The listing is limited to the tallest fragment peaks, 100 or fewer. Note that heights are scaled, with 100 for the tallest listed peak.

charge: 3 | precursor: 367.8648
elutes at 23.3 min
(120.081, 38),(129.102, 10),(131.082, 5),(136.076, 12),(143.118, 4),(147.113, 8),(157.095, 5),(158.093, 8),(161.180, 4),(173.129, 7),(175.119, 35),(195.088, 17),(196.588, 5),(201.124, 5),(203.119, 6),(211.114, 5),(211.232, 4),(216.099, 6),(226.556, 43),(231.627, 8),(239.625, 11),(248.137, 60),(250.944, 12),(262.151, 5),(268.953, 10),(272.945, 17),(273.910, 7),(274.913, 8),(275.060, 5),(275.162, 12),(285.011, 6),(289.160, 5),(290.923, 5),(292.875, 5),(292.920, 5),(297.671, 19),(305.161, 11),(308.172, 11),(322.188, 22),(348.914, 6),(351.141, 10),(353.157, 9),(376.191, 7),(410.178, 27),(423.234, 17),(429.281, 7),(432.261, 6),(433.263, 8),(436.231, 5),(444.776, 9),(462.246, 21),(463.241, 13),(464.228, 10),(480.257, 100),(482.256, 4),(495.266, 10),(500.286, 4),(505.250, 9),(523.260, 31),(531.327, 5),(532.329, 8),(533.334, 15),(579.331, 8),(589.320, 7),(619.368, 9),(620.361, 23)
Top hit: SQHGLVGTFR (very strong, 99%)
Modified residues: none | Theoretical neutral mass: 1100.5727 Da | Intensity explained: 48% | Backbone bonds with an ion: 8 of 9 | Protein match: Mitochondrial carrier (FOMPIDRAFT_1030957, S8E284) | Protein positions: 46-55 | Neutral mass: 1100.573 Da
Annotated peaks: 120.081 [imm F]; 129.102 [VG-CO internal]; 157.095 [VG internal]; 158.093 [y1-NH3]; 175.119 [y1]; 195.088 [HG internal]; 196.588 [b4-H2O(2+)]; 203.119 [y3-H2O(2+)]; 216.099 [b2]; 231.627 [y4-H2O(2+)]; 305.161 [y2-NH3]; 308.172 [HGL internal]; 322.188 [y2]; 353.157 [b3]; 410.178 [b4]; 423.234 [y3]; 436.231 [QHGL internal]; 462.246 [y4-H2O]; 480.257 [y4]; 495.266 [a5]; 505.250 [b5-H2O]; 523.260 [b5]

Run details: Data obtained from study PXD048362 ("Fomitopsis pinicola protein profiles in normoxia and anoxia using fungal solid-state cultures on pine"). Organism of origin: Fomitopsis pinicola. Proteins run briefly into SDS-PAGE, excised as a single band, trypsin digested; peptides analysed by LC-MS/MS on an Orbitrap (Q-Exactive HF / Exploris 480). Peptides were produced with trypsin as the protease. Acquisition was done on Orbitrap Exploris 480.